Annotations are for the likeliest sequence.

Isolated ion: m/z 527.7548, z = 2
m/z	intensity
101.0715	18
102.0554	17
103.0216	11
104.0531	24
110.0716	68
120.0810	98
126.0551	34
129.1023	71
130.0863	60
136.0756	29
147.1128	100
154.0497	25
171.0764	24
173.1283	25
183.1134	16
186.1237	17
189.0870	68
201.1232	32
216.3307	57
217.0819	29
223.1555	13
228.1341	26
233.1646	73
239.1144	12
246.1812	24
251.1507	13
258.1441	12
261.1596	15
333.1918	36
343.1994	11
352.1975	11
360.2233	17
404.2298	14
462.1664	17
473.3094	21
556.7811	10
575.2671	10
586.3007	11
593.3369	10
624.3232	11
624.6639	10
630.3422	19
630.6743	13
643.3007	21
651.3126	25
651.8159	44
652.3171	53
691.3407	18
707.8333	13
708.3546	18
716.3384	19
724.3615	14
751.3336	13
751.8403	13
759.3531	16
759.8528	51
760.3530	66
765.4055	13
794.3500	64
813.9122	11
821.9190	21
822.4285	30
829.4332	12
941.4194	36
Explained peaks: y1 147.1128 | imm F 120.0810 | a2 233.1646 | y1-H2O 129.1023 | y7 794.3500 | y1-NH3 130.0863 | y8 941.4194 | y2 333.1918 | y6 691.3407 | imm E 102.0554 | b2 261.1596 | y3 404.2298 | y5-H2O 586.3007
Top hit: IFCSEAAWK
Probability correct: 99%
Monoisotopic mass: 1053.4954 Da | Error: -0.3 ppm | Explained intensity: 34% | Bond coverage: 6 of 8 | Protein's organism: Mus musculus

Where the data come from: In terms of species, the sample is from Mus musculus. Enzymatic digestion was performed using trypsin. The instrument was Q Exactive HF, and the fragmentation method was HCD.